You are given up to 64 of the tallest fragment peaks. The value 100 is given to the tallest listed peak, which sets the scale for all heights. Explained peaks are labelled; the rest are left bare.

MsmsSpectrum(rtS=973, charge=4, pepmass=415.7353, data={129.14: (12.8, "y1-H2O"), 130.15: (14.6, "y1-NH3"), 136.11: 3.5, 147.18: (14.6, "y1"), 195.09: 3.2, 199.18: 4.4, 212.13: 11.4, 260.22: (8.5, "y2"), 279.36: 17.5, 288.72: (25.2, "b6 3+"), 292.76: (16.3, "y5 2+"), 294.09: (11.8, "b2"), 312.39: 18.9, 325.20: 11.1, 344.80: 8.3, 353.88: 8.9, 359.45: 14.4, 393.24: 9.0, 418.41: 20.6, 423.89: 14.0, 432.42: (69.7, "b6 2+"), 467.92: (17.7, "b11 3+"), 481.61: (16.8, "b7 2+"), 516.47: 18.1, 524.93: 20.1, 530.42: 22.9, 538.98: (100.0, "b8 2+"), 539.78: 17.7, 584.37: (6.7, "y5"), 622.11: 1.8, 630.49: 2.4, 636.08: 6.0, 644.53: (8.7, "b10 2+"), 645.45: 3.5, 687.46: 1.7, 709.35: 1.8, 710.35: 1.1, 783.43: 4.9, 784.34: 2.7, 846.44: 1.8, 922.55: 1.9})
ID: HRHRFEVNPNLIK
Chance of being right: 99%
Alternative assignments: nothing close
Modified residues: none
Intensity explained: 56%
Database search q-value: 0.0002
Protein: CTP synthase 2 (CTPS2, Q9NRF8)
Residues: 478-490
Measured neutral mass: 1658.912 Da
Stretches of unproven order: H1-R2, H3-E6, P9-N10

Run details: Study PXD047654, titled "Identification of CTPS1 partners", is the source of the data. organism=Homo sapiens. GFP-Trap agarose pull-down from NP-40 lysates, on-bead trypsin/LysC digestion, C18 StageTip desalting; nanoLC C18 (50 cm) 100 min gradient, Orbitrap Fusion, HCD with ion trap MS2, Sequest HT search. Sample conditions: strain: HEK293T; material: cells; extract: GFP-Trap immunoprecipitate, on-bead tryptic digest. The protein sample was treated with trypsin for digestion. The instrument in this experiment was Orbitrap Fusion; ions were fragmented by HCD. MS2 resolution: low (0.5 m/z tolerance).